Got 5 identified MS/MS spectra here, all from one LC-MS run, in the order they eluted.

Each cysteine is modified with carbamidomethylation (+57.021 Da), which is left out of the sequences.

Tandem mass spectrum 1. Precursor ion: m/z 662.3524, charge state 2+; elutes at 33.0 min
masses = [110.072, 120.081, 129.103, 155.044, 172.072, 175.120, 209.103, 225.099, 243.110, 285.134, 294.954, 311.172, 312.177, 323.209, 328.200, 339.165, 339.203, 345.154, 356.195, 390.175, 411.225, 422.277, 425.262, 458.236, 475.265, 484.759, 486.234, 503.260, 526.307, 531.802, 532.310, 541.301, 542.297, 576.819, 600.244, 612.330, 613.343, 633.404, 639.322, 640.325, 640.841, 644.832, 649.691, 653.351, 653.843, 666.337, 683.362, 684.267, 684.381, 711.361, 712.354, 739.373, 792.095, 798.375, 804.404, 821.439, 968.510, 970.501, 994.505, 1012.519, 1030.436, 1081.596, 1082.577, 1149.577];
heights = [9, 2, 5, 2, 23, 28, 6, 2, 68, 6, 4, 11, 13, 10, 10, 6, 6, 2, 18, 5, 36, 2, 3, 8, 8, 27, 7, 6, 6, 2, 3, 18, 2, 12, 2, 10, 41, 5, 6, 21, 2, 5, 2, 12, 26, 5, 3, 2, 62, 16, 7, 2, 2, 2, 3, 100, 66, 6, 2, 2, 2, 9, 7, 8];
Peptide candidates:
  GNALFHASTLHR (prob. 99%)
Explained intensity: 86%; Bond coverage: 10 of 11; Protein: Eukaryotic translation initiation factor 3 subunit A (EIF3A, Q14152); Protein's organism: Homo sapiens
Fragment matches:
mz,ion
821.439,y7
243.110,b3
968.510,y8
684.381,y6
613.343,y5
411.225,y7++
175.120,y1
484.759,y8++
653.843,p-NH3++
172.072,b2
640.325,b6
356.195,b4
541.301,y9++
711.361,b7
312.177,y2
576.819,y10++
653.351,p-H2O++
328.200,a4
612.330,a6
110.072,immonium H
1081.596,y9
1149.577,b11
475.265,a5
486.234,b5-NH3
339.165,b4-NH3
503.260,b5
285.134,int FH
526.307,y4
209.103,int HA
425.262,y3
683.362,a7
1012.519,b10
120.081,immonium F
225.099,b3-H2O
994.505,b10-H2O
155.044,b2-NH3

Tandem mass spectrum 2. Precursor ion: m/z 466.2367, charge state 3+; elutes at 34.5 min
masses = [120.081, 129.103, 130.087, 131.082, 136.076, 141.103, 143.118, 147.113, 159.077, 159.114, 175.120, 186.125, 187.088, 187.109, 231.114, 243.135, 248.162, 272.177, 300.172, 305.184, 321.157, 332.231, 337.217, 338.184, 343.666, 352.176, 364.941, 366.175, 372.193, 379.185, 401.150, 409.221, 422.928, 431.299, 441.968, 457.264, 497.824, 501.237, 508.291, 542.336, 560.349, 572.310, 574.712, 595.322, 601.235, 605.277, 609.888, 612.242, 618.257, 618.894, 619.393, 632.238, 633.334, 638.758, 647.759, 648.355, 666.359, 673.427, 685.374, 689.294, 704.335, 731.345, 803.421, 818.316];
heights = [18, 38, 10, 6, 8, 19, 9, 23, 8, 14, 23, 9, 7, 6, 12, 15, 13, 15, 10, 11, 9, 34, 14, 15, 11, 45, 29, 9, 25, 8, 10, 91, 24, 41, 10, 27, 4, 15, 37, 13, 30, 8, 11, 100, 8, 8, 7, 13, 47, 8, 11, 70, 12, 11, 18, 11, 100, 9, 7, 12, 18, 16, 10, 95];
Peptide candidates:
  MDKNEIASVAYR (prob. 99%)
Explained intensity: 35%; Bond coverage: 8 of 11; Protein: Eukaryotic translation initiation factor 3 subunit D (EIF3D, O15371); Protein's organism: Homo sapiens
Fragment matches:
mz,ion
595.322,y5
666.359,y6
409.221,y3
618.257,b5
508.291,y4
175.120,y1
731.345,b6
338.184,y2
633.334,y11++
648.355,y6-H2O
366.175,b6++
321.157,y2-NH3
136.076,immonium Y
601.235,b5-NH3

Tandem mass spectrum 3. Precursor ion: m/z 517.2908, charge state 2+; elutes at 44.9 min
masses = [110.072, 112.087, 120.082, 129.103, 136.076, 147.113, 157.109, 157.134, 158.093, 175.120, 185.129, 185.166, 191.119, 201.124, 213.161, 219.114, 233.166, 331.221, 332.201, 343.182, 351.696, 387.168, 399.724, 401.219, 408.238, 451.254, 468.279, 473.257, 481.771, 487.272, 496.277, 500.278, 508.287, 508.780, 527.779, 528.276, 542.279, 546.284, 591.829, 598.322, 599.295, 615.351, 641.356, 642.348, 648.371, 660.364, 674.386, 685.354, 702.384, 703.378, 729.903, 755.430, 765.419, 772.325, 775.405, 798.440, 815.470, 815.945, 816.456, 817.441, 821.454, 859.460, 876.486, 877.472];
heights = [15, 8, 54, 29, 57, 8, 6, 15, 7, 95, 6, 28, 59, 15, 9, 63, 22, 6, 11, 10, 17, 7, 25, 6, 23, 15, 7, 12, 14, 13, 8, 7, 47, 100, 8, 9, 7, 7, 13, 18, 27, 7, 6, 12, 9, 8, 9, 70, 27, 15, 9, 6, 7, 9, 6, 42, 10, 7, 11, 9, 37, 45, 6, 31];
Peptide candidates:
  AFISFHRR (prob. 99%)
Explained intensity: 64%; Bond coverage: 7 of 7; Protein: Eukaryotic translation initiation factor 3 subunit G (EIF3G, O75821); Protein's organism: Homo sapiens
Fragment matches:
mz,ion
508.780,p-NH3++
175.120,y1
685.354,b6-H2O
219.114,b2
191.119,a2
120.082,immonium F
508.287,p-H2O++
859.460,b7
798.440,y6-NH3
702.384,y5
399.724,y6-NH3++
408.238,y6++
598.322,y4-NH3
351.696,y5++
451.254,y3-NH3
201.124,int IS
110.072,immonium H
481.771,y7++
473.257,y7-NH3++
332.201,b3
815.470,y6
343.182,b6-H2O++
112.087,immonium R-NH3
158.093,y1-NH3
468.279,y3
615.351,y4
157.109,y1-H2O
331.221,y2
401.219,b4-H2O

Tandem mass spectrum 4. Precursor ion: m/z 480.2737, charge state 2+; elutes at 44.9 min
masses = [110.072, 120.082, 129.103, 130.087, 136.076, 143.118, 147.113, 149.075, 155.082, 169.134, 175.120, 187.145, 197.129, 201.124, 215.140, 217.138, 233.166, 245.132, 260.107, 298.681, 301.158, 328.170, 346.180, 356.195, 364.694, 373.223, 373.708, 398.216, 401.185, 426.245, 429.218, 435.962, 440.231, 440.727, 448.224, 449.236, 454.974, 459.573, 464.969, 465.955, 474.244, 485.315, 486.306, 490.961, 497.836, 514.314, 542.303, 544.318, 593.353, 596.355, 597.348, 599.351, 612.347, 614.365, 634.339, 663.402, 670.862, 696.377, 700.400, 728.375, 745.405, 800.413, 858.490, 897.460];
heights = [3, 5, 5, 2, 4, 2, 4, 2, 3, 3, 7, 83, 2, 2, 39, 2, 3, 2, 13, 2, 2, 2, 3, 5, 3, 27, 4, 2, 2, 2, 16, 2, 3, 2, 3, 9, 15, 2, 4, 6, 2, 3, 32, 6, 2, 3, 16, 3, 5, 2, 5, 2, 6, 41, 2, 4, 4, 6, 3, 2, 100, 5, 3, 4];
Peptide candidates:
  TLMQLPTR (prob. 99%)
Explained intensity: 66%; Bond coverage: 6 of 7; Protein: Eukaryotic translation initiation factor 3 subunit B (EIF3B, P55884); Protein's organism: Homo sapiens
Fragment matches:
mz,ion
745.405,y6
187.145,a2
614.365,y5
215.140,b2
486.306,y4
373.223,y3
260.107,int MQ
175.120,y1
356.195,y3-NH3
858.490,y7
346.180,b3
364.694,y6-NH3++
596.355,y5-H2O
728.375,y6-NH3
217.138,int LM-CO
328.170,b3-H2O
474.244,b4
245.132,int LM
197.129,b2-H2O
298.681,y5-H2O++

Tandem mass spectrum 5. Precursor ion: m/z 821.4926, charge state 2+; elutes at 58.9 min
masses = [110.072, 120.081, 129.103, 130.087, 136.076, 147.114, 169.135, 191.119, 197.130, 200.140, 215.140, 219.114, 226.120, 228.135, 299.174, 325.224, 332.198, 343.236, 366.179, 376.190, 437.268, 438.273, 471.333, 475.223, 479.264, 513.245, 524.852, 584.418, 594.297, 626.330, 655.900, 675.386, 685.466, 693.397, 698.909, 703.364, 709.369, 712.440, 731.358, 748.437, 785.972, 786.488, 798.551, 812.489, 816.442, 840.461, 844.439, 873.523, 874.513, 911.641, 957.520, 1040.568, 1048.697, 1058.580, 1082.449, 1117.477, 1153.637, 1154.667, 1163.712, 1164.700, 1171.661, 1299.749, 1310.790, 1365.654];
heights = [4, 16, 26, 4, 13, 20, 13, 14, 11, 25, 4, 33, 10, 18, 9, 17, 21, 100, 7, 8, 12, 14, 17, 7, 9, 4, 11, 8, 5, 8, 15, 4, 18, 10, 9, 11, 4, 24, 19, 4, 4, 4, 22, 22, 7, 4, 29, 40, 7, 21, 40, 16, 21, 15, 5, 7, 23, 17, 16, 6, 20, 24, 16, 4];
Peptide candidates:
  AFLFDHLLTLKPVK (prob. 99%)
Explained intensity: 76%; Bond coverage: 13 of 13; Protein: Eukaryotic translation initiation factor 3 subunit M (EIF3M, Q7L2H7); Protein's organism: Homo sapiens
Fragment matches:
mz,ion
343.236,y3
957.520,b8
219.114,b2
844.439,b7
129.103,y1-H2O
1299.749,b11
712.440,y12++
1153.637,b10-H2O
798.551,y7
812.489,p-H2O++
1048.697,y9
332.198,b3
911.641,y8
1171.661,b10
147.114,y1
731.358,b6
685.466,y6
325.224,y3-H2O
471.333,y4
120.081,immonium F
1040.568,b9-H2O
1163.712,y10
1310.790,y11
1058.580,b9
655.900,y11++
191.119,a2
169.135,int PV-CO
524.852,y9++
197.130,int PV
703.364,a6
479.264,b4
698.909,b12++
584.418,y5
376.190,int LFD
816.442,a7
366.179,int DHL
594.297,b5
110.072,immonium H
215.140,int LT
130.087,y1-NH3
748.437,b13++
785.972,y13++
513.245,int LFDH

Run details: The biological material was derived from Homo sapiens. Ion dissociation was performed by HCD.